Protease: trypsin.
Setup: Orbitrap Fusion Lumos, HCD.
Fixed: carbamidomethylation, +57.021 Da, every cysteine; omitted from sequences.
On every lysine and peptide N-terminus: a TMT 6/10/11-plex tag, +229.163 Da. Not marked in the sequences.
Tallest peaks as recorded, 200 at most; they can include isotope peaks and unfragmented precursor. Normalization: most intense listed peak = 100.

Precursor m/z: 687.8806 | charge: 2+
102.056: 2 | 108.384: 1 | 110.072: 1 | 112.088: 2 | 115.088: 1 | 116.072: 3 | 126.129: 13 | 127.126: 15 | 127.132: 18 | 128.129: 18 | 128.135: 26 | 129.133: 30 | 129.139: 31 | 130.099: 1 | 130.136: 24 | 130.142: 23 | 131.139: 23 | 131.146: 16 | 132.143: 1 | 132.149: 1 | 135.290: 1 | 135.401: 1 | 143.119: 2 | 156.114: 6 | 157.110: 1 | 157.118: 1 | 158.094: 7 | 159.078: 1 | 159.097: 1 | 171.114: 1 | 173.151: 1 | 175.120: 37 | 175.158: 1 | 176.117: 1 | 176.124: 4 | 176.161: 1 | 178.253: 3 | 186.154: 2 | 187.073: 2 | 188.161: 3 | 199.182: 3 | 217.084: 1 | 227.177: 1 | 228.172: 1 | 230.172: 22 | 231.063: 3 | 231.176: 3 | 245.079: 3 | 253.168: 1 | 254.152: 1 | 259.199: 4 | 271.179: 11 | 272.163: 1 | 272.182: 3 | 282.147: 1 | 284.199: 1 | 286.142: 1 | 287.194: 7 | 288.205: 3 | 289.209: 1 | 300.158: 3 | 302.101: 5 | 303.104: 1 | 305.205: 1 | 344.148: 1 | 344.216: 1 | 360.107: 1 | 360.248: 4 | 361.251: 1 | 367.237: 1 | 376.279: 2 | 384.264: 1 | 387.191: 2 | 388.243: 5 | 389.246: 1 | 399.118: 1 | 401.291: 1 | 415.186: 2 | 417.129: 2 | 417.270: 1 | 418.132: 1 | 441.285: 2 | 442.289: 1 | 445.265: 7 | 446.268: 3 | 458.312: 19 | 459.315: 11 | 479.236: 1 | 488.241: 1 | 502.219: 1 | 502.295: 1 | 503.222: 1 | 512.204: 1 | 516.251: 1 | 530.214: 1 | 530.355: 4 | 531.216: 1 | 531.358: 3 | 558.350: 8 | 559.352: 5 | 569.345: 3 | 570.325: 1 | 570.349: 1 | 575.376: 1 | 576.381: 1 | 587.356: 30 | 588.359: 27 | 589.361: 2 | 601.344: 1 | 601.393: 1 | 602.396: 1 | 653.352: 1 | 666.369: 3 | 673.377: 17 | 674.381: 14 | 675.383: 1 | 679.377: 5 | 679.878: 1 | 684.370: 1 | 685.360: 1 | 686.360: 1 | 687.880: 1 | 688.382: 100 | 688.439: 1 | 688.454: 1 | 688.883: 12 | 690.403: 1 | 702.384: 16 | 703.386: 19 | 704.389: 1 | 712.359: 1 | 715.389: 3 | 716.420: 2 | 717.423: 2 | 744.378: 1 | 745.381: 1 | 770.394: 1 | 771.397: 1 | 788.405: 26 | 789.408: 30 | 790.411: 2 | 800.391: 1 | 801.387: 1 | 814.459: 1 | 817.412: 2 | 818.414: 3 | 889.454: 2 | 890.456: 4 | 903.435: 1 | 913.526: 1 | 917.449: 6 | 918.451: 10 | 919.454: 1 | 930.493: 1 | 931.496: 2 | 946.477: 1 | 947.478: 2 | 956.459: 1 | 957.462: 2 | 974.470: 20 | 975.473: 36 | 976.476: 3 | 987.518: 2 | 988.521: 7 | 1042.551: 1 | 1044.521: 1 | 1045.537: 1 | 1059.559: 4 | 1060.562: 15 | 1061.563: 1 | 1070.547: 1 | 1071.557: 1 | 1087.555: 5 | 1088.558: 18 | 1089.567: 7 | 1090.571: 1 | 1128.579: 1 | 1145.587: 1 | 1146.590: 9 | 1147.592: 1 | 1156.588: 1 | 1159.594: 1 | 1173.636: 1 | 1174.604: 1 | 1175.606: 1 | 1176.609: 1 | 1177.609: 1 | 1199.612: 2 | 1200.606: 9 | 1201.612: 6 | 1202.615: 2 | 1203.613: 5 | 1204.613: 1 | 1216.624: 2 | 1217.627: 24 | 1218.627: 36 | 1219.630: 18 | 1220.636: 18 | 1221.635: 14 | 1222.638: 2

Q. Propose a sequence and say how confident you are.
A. GTGLDDEGLIR (prob. 0.99)

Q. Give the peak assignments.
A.
102.056  imm E
112.088  imm R-NH3
126.129  tag reporter
127.126  tag reporter
127.132  tag reporter
128.129  tag reporter
128.135  tag reporter
129.133  tag reporter
129.139  tag reporter
130.136  tag reporter
130.142  tag reporter
131.139  tag reporter
131.146  tag reporter
132.143  tag reporter iso1
132.149  tag reporter iso1
143.119  internal GL-CO
157.110  y1-H2O
158.094  y1-NH3
159.078  internal TG
159.097  y1-NH3 iso1
171.114  internal GL
175.120  y1
176.124  y1 iso1
187.073  internal EG
199.182  internal LI-CO
217.084  internal DE-CO
227.177  internal LI
230.172  tag ion
231.063  internal DD
231.176  tag ion iso1
245.079  internal DE
254.152  internal TGL-H2O
259.199  a1
271.179  y2-NH3
272.163  internal TGL
272.182  y2-NH3 iso1
282.147  internal EGL-H2O
284.199  internal GLI
286.142  internal GLD
287.194  b1
288.205  y2
289.209  y2 iso1
300.158  internal EGL
302.101  internal DEG
303.104  internal DEG iso1
344.148  internal LDD
360.107  internal DDE
360.248  a2
361.251  a2 iso1
384.264  y3-NH3
387.191  internal TGLD
388.243  b2
389.246  b2 iso1
401.291  y3
415.186  internal DEGL
417.129  internal DDEG
417.270  a3
418.132  internal DDEG iso1
441.285  y4-NH3
442.289  y4-NH3 iso1
445.265  b3
446.268  b3 iso1
458.312  y4
459.315  y4 iso1
530.355  a4
531.358  a4 iso1
558.350  b4
559.352  b4 iso1
569.345  y5-H2O
570.325  y5-NH3
570.349  y5-H2O iso1
587.356  y5
673.377  b5
674.381  b5 iso1
675.383  b5 iso2
684.370  y6-H2O
685.360  y6-NH3
687.880  parent 2+
702.384  y6
770.394  b6-H2O
788.405  b6
800.391  y7-NH3
817.412  y7
889.454  a7
917.449  b7
930.493  y8
946.477  a8
956.459  b8-H2O
974.470  b8
987.518  y9
1059.559  a9
1070.547  y10-H2O
1071.557  y10-H2O iso1
1087.555  b9
1088.558  y10
1089.567  y10 iso1
1090.571  y10 iso2
Probably mixed in: ELENVVVVSPDHGGVQR (3+), giving b3 601.344, y6 653.352, b4 715.389, b5 814.459, b6 913.526